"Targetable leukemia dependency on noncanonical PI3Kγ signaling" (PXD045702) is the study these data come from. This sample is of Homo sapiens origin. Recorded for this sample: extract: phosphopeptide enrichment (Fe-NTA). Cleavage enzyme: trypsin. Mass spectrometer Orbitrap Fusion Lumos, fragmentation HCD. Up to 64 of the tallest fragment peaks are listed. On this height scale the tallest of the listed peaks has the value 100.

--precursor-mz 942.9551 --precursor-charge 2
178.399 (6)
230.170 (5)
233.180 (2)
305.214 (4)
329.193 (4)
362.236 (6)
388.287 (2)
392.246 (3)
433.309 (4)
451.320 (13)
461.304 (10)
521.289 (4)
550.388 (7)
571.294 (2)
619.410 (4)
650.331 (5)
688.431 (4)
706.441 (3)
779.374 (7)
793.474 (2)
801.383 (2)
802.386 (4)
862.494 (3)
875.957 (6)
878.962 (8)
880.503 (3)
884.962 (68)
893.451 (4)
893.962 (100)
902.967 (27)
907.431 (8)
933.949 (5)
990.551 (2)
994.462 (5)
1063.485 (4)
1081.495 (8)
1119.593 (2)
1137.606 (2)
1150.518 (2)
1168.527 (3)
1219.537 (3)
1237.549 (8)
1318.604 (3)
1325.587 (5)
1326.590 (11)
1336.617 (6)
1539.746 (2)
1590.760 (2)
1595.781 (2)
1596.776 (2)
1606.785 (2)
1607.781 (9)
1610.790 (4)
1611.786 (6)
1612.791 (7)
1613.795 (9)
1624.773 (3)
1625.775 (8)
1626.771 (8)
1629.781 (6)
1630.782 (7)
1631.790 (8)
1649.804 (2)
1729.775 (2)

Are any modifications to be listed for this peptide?
Yes, it carries a TMTpro tag on the N-terminus, phosphorylation on S9 and a TMTpro tag on K11.

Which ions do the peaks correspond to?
{"y1 +K[+304.2071]": 451.320, "y2 +V": 550.388, "b1 +[+304.2071]-S": 392.246, "b2 +E": 521.289, "b3 +E": 650.331, "b4 +E": 779.374, "b5 +Q": 907.431, "b6 +S": 994.462, "b7 +S": 1081.495, "b8 +S": 1168.527, "y1-H2O": 433.309, "y3-H3PO4": 619.410, "y4-H3PO4": 706.441, "y5-H3PO4": 793.474, "y6-H3PO4": 880.503, "y8-H3PO4": 1137.606, "b7-H2O": 1063.485, "b8-H2O": 1150.518, "b9-H3PO4": 1237.549, "b10-H3PO4": 1336.617, "p-H3PO4^2": 893.962, "p-H2O^2": 933.949, "cleaved tag": 305.214}

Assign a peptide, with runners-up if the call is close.
[+304.2071]-SEEEQSSSS[+79.9663]VK[+304.2071] (98%)

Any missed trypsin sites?
No, none.

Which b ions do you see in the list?
b1, b2, b3, b4, b5, b6, b7 and b8.